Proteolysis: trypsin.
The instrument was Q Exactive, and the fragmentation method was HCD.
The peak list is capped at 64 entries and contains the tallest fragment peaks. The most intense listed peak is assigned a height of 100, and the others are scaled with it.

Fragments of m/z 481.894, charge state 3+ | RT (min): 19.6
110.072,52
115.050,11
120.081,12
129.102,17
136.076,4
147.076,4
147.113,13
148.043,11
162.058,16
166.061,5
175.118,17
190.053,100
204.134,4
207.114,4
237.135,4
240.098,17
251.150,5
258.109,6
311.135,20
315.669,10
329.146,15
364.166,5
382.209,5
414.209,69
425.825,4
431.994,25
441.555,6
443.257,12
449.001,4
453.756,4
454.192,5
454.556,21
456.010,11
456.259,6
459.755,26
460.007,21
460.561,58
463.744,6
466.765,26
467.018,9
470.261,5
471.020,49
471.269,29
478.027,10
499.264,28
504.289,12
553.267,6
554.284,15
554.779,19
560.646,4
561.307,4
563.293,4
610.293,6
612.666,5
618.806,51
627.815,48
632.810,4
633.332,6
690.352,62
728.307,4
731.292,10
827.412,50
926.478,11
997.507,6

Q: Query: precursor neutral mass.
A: 1442.660 Da, which is the difference m/z − 1.00728 multiplied by 3.

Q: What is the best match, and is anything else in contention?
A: {"(+42.01)-M(+15.99)EQAVHGESK(+114.04)R": "near certain"}

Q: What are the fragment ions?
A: Imm-H = 110.072, a1+ = 162.058, y1+ = 175.118, b1+ = 190.053, int VH = 237.135, int EQ-H2O = 240.098, int EQ = 258.109, int EQA-H2O = 311.135, int EQA = 329.146, y6++ = 414.209, b4-CH4SO+ = 454.192, precursor-CH4SO+++ = 460.561, y7++ = 463.744, y8++ = 499.264, y3+ = 504.289, y9-H2O++ = 554.284, y9-NH3++ = 554.779, y9++ = 563.293, y10-H2O++ = 618.806, y10++ = 627.815, y4+ = 633.332, y5+ = 690.352, y6+ = 827.412, y7+ = 926.478